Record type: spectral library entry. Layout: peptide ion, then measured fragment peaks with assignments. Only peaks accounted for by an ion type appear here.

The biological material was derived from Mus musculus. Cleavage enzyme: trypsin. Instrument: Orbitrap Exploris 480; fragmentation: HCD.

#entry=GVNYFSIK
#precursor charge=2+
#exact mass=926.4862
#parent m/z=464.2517
mz,Relative,Annotation
120.0809,217,Imm-F
129.1023,999,a2
130.0863,101,y1-NH3
136.0759,178,Imm-Y
147.1126,208,y1
157.0972,200,b2
173.1284,36,int. SI-CO
201.1240,66,int. SI
250.1198,71,int. NY-CO
260.1969,39,y2
271.1419,29,b3
278.1138,66,int. NY
347.2275,132,y3
455.2407,34,parent-H2O^2+
494.2989,114,y4
657.3632,106,y5
754.3743,106,y6-NH3
771.4045,417,y6
$$$$
Confidence in the match: confident, 99%

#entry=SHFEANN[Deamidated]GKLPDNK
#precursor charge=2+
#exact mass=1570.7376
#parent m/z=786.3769
mz,Relative,Annotation
129.1024,101,y1-H2O
147.1124,48,y1
197.1036,124,a2
225.0983,999,b2
261.1560,277,y2
354.1560,45,b3-H2O
372.1661,323,b3
376.1838,44,y3
455.2236,41,y4-H2O
473.2361,550,y4
501.2084,198,b4
572.2472,158,b5
586.3203,64,y5
674.3256,46,y12^2+
686.2900,95,b6
713.3244,62,b13^2+
713.8221,77,b13^2+ 13C
734.3547,39,y13-NH3^2+
742.8609,72,y13^2+
771.4388,224,y7
777.3686,192,parent-H2O^2+
777.8734,272,parent-NH3^2+
801.3154,131,b7
886.4626,149,y8
986.4389,109,b9
1000.5055,140,y9
1071.5355,279,y10
1081.5042,170,b10-H2O
1099.5282,199,b10
1182.5852,53,y11-H2O
1183.5748,62,y11-NH3
1200.5789,178,y11
1311.6063,118,b12
1329.6281,52,y12-H2O
1330.6356,79,y12-NH3
1347.6510,362,y12
$$$$
Confidence in the match: confident, 99%